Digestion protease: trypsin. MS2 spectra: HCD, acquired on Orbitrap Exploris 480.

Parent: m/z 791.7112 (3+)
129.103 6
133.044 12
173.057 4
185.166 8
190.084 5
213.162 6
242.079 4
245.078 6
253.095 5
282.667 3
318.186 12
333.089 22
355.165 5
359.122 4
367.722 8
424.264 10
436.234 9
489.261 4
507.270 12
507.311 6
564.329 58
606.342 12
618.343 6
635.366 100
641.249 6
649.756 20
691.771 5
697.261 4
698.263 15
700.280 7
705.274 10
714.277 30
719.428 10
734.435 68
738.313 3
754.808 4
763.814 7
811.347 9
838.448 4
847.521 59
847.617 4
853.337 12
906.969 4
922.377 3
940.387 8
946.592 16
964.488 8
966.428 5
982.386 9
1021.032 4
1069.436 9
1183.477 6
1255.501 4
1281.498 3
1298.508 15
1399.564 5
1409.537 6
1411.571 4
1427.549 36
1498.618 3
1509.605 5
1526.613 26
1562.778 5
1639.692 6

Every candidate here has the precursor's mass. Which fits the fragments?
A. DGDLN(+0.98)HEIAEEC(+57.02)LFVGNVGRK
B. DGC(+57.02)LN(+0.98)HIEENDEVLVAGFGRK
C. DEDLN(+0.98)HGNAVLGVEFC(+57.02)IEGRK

Which one? B, DGC(+57.02)LN(+0.98)HIEENDEVLVAGFGRK. Count of matched b and y ions: 2 for A, 29 for B and 1 for C.

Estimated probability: 0.99
Marked peaks: y1-H2O 129.10, imm. C(cam) 133.04, b2 173.06, internal VL-CO 185.17, internal VL 213.16, internal DE 245.08, internal N(+0.98)H 253.10, y5^2+ 282.67, y6^2+ 318.19, b3 333.09, internal END 359.12, y7^2+ 367.72, y8^2+ 424.26, y4 507.31, y5 564.33, y6-NH3 618.34, y6 635.37, b11-NH3^2+ 641.25, b11^2+ 649.76, b6 698.26, b12-H2O^2+ 705.27, b12^2+ 714.28, y7 734.44, b13-H2O^2+ 754.81, b13^2+ 763.81, b7 811.35, y15^2+ 838.45, y8 847.52, y16^2+ 906.97, b8-H2O 922.38, b8 940.39, y9 946.59, y17^2+ 964.49, y18^2+ 1021.03, b9 1069.44, b10 1183.48, b11 1298.51, b12-H2O 1409.54, b12 1427.55, a13 1498.62, b13-NH3 1509.61, b13 1526.61, y14 1562.78, b14 1639.69